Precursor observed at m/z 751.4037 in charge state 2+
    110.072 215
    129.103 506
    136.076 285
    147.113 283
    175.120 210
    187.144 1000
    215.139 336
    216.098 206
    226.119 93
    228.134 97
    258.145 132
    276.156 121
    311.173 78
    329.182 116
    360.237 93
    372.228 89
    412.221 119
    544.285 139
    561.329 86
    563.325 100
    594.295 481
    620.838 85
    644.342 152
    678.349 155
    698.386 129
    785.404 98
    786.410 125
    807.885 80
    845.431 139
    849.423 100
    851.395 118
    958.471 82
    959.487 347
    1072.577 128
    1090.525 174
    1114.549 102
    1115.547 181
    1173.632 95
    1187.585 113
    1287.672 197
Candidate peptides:
1. TINTINFHSVVEK (prob. 0.99)
Chemical formula: C67H108N18O21; Matched intensity: 63%; Cleavages seen: 8 of 12; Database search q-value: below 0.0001; Protein: Protein TASOR (Tasor, Q69ZR9); Taxon: Mus musculus; Neutral mass: 1500.793 Da; Order not fixed by the main ion series: T1-I2, N6-F7, S9-V11
Fragment annotation: 187.144 a2, 129.103 y1-18, 959.487 y8, 215.139 b2, 147.113 y1, 110.072 imm. H, 216.098 int. NT, 1287.672 y11, 678.349 b12(2+), 644.342 y11(2+), 258.145 y2-18, 698.386 y6, 1072.577 y9, 786.410 b7-18, 276.156 y2, 412.221 b4-18, 329.182 b3, 228.134 int. IN, 1173.632 y10, 561.329 y5, 311.173 b3-18

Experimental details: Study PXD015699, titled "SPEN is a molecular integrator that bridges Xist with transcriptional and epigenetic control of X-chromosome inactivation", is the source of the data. In terms of species, the sample is from Mus musculus. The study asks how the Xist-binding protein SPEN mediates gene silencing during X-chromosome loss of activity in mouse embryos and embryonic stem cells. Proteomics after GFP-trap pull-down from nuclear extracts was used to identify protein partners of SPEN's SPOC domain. Protease used: trypsin. Instrument: Q Exactive HF-X, HCD.